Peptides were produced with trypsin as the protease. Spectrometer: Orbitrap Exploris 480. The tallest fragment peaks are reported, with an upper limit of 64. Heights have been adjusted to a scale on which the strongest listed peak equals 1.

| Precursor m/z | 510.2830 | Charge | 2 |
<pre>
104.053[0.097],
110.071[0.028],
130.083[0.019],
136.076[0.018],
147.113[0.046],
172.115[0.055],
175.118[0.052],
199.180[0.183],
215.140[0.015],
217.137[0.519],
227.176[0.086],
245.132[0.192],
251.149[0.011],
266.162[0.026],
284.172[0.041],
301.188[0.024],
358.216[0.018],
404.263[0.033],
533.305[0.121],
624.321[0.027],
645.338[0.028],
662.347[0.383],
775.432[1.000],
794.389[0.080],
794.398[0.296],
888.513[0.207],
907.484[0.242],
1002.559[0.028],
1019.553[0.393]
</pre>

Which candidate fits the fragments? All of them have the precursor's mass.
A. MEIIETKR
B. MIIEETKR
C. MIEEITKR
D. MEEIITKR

Answer B: MIIEETKR. b and y ions matched: 4 for A, 8 for B, 5 for C and 3 for D.

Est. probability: 99%
Ion assignments: {"immonium M": 104.053, "y1": 175.118, "II-28 internal": 199.180, "a2": 217.137, "II internal": 227.176, "b2": 245.132, "b3": 358.216, "y3": 404.263, "y4": 533.305, "y5": 662.347, "y6": 775.432, "y7": 888.513, "prec": 1019.553}